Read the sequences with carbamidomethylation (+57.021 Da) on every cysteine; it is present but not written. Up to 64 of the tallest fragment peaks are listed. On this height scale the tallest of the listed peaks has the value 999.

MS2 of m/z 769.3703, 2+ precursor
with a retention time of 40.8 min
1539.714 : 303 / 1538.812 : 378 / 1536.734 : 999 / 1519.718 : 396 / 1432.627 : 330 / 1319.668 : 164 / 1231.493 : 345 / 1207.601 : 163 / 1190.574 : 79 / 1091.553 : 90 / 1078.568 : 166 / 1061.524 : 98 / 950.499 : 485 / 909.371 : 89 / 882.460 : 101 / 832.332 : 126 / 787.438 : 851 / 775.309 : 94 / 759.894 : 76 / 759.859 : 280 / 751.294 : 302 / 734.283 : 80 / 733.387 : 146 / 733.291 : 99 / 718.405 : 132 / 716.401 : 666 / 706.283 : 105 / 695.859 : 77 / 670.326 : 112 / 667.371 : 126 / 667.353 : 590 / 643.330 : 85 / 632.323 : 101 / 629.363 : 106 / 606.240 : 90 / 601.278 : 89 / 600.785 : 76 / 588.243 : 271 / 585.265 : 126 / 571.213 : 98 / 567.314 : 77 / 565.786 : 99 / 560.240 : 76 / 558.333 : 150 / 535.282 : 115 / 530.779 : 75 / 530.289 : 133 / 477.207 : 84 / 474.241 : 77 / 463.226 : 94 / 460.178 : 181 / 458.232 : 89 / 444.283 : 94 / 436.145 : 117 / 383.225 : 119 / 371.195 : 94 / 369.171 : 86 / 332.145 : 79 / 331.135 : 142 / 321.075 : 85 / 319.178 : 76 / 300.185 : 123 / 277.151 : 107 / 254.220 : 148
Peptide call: GCLEQYASANGLVR
Estimated probability: 99%
Calculated monoisotopic mass: 1536.7355 Da
Precursor mass error: -6.1 ppm
Intensity explained: 30%
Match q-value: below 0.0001
Precursor neutral mass: 1536.726 Da
Fragment annotation: 530.78: y10-H2O 2+, 558.33: y5, 571.21: b5-NH3, 588.24: b5, 629.36: y6, 716.40: y7, 733.29: b6-H2O, 734.28: b6-NH3, 787.44: y8, 909.37: b8, 950.50: y9, 1061.52: y10-NH3, 1078.57: y10, 1190.57: y11-NH3, 1207.60: y11

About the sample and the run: Digest: trypsin.